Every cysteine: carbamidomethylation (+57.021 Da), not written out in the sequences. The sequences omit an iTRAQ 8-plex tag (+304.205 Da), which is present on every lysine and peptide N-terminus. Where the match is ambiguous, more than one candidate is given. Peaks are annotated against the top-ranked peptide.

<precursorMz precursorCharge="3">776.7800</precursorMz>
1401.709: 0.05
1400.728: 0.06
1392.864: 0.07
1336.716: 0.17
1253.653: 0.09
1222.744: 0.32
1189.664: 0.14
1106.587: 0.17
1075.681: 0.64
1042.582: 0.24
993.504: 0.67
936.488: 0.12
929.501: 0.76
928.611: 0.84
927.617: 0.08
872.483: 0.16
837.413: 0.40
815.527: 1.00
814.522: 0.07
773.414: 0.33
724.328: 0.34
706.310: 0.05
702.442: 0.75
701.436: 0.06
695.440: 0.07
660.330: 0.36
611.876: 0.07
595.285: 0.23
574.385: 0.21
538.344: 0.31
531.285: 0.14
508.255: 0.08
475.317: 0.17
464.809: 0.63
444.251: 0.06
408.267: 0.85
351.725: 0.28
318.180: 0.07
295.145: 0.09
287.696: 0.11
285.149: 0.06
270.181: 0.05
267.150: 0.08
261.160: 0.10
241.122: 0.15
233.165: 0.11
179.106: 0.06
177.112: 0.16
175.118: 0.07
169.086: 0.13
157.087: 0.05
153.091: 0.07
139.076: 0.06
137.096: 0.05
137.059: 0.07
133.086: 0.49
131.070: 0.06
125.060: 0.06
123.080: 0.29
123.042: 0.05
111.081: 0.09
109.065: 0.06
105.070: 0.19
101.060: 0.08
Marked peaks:
175.118	y1
233.165	internal LF-CO
261.160	internal LF
267.150	internal FF-CO
270.181	internal IGV
295.145	internal FF
318.180	internal FIG
475.317	b2
508.255	y4
531.285	y5-CH4SO
574.385	b3
595.285	y5
660.330	y6-CH4SO
702.442	b4
706.310	y6-H2O
724.328	y6
773.414	y7-CH4SO
815.527	b5
837.413	y7
872.483	y8-CH4SO
928.611	b6
929.501	y9-CH4SO
936.488	y8
993.504	y9
1042.582	y10-CH4SO
1075.681	b7
1106.587	y10
1222.744	b8
1253.653	y11
1336.716	y12-CH4SO
1392.864	b10
1400.728	y12
Match: GLVQLLFFIGVLESSVM(+15.99)R
Posterior probability: 0.99
Competing matches: none found
Formula: C101[13C]7H178N25[15N]O28S | Monoisotopic mass: 2327.3230 Da | Precursor mass error: -2.1 ppm | Matched intensity: 64% | Precursor neutral mass: 2327.318 Da | Specificity: one end was not made by the enzyme | Stretches of unproven order: G1-L2, S15-M17

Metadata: The sample derives from Phaeodactylum tricornutum. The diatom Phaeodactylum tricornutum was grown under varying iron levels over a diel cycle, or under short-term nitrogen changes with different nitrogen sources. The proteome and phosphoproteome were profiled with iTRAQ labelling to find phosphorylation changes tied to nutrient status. The peptides come from proteins digested with trypsin. The mass spectrometer used for acquisition was LTQ Orbitrap Velos.